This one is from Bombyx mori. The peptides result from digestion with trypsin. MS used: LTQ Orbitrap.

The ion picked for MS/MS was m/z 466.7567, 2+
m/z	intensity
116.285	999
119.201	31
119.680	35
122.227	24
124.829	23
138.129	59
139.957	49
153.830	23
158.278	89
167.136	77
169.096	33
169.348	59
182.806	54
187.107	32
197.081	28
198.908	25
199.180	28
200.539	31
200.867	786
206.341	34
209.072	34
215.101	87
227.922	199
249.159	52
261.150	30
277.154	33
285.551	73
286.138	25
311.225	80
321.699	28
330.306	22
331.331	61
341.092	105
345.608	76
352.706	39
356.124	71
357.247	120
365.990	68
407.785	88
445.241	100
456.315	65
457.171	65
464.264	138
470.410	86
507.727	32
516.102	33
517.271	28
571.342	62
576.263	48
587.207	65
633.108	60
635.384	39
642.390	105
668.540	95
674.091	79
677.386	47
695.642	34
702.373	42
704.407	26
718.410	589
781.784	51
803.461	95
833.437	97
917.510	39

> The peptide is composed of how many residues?
The peptide is 8 residues long.

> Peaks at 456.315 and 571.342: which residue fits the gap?
The difference is 115.027, which corresponds to asparagine (N) with deamidation, residue mass 115.027.

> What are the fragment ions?
357.247 y3; 456.315 y4; 571.342 y5; 718.410 y6; 833.437 y7; 215.101 b2; 576.263 b5; 187.107 a2

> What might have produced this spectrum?
VDFN(deam)VPLK, 0.99